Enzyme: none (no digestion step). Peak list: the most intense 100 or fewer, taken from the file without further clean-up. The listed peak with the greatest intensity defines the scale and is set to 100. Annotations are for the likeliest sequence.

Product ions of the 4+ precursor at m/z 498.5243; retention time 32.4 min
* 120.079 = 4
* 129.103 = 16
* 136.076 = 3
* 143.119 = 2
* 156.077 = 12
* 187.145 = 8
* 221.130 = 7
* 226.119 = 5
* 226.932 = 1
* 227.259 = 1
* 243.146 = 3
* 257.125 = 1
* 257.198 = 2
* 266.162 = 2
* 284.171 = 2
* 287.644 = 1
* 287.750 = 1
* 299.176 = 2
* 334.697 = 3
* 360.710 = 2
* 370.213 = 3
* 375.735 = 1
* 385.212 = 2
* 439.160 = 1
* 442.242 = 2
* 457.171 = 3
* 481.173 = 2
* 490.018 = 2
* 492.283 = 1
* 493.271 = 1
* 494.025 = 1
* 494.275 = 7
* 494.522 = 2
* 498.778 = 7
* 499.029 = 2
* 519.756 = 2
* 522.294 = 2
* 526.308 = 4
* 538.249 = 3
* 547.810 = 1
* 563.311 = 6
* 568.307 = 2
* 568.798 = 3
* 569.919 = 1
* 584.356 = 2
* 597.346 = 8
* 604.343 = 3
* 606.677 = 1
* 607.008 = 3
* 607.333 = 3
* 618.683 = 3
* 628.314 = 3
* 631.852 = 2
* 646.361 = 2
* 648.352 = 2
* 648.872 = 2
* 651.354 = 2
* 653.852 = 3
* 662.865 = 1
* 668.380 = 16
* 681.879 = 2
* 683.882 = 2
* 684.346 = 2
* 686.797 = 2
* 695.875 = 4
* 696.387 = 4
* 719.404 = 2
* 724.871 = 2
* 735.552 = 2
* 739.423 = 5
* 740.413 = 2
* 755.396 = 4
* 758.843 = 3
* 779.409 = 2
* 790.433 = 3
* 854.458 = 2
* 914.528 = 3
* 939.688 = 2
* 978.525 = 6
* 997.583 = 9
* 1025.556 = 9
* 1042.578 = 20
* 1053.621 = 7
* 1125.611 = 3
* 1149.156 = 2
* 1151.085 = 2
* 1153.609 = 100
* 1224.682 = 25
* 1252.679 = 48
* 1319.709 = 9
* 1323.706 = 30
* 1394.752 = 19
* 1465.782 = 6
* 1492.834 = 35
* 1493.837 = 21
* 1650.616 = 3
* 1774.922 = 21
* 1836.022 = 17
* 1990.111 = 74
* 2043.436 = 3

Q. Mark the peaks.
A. 156.08: y(1); 284.17: y(2); 526.31: y(4); 597.35: y(5); 299.18: y(5)²⁺; 668.38: y(6); 334.70: y(6)²⁺; 739.42: y(7); 370.21: y(7)²⁺; 547.81: y(11)²⁺; 604.34: y(12)²⁺; 628.31: b(5); 1025.56: b(9); 1153.61: b(10); 385.21: b(10)³⁺; 1252.68: b(11); 1323.71: b(12); 1394.75: b(13); 1465.78: b(14); 790.43: b(15)²⁺; 854.46: b(16)²⁺; 1836.02: b(17); 266.16: y(2)-H2O; 651.35: y(6)-NH3; 568.31: b(10)-H2O²⁺; 568.80: b(10)-NH3²⁺; 653.85: b(12)-NH3²⁺; 724.87: b(14)-NH3²⁺; 1125.61: a(10); 1224.68: a(11); 494.03: parent-H2O⁴⁺; 494.28: parent-NH3⁴⁺; 243.15: int NK; 257.13: int AGQ; 257.20: int KK; 494.52: parent-NH3⁴⁺ 13C

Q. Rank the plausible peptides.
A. QRDLDRIAGQVAAANKKH
Certainty: 99%

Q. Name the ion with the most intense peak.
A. The peak at m/z 1153.609 belongs to b(10), i.e. the first 10 residues (QRDLDRIAGQ), charge 1+.

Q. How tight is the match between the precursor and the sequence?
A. Error in ppm: -7.0 (calculated m/z 498.5278).

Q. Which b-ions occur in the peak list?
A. b5, b9, b10, b11, b12, b13, b14, b15, b16 and b17.

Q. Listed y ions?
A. y1, y2, y4, y5, y6, y7, y11 and y12.